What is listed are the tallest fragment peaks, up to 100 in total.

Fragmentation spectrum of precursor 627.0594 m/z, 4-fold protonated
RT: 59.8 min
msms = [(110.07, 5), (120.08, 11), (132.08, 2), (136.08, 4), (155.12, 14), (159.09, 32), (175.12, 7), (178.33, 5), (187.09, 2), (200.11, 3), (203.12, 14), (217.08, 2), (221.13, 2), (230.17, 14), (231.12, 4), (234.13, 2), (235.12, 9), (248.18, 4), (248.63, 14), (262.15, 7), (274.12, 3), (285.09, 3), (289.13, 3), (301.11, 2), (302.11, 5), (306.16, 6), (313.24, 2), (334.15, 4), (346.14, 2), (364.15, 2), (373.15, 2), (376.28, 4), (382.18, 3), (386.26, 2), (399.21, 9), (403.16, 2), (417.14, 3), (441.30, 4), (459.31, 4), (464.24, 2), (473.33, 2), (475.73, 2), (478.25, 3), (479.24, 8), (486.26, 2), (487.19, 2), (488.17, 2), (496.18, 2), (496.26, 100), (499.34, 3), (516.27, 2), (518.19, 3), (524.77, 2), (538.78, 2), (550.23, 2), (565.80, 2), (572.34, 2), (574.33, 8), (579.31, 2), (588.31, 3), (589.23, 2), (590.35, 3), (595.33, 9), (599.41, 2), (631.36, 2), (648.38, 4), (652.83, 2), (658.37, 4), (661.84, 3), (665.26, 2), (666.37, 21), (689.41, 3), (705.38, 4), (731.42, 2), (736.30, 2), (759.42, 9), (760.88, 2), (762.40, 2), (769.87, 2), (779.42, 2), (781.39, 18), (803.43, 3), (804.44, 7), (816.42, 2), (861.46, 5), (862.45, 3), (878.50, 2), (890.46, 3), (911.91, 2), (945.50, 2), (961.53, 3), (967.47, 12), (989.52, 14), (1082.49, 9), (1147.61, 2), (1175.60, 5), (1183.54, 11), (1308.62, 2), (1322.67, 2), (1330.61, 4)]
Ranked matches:
#1 VMTK(tmt)DGQWFTDWDAVPHSR | 99%
Mods: a TMT 6/10/11-plex tag on K4; Formula: C110[13C]4H166N29[15N]O32S; Mass error: -1.0 ppm; Explained intensity: 79%; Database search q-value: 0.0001; Order not fixed by the main ion series: V1-M2, T3-K4
What each peak is:
* 496.26 = y4
* 159.09 = immonium W
* 666.37 = y6
* 781.39 = y7
* 203.12 = a2
* 248.63 = y4++
* 989.52 = b7
* 230.17 = tag ion
* 967.47 = y8
* 120.08 = immonium F
* 1183.54 = y10
* 1082.49 = y9
* 235.12 = int. PH
* 595.33 = y5
* 399.21 = y3
* 479.24 = y4-NH3
* 175.12 = y1
* 804.44 = b5
* 262.15 = y2
* 306.16 = int. WF-CO
* 1175.60 = b8
* 302.11 = int. DW
* 861.46 = b6
* 110.07 = immonium H
* 459.31 = int. TK(tmt)
* 231.12 = b2
* 334.15 = int. WF
* 658.37 = int. K(tmt)DGQ
* 441.30 = int. TK(tmt)-H2O
* 1330.61 = y11
* 705.38 = int. MTK(tmt)D
* 417.14 = int. DWD
* 200.11 = y3++
* 588.31 = b8++
* 961.53 = a7
* 590.35 = int. MTK(tmt)
* 689.41 = b4
* 518.19 = int. TDWD
* 478.25 = y4-H2O
* 661.84 = b9++
* 274.12 = int. DW-CO
* 382.18 = y3-NH3
* 1322.67 = b9
* 631.36 = int. TK(tmt)DG
* 760.88 = b11-H2O++
* 475.73 = y8-NH3++
* 572.34 = int. MTK(tmt)-H2O
* 486.26 = b7-H2O++
* 217.08 = int. TD
* 301.11 = int. DGQ
* 579.31 = b8-H2O++
* 403.16 = int. TDW
* 1147.61 = a8
* 550.23 = int. WFTD
* 364.15 = int. FTD
* 346.14 = int. FTD-H2O
* 488.17 = int. DWDA
* 911.91 = b13-NH3++
* 487.19 = int. DGQW
* 769.87 = b11++
* 652.83 = b9-H2O++

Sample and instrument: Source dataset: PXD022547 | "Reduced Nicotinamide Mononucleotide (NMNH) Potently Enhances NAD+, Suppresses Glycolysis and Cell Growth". Species: Homo sapiens. Recorded for this sample: material: cultured cells. Protease used: trypsin. Acquired on Orbitrap Fusion Lumos with HCD.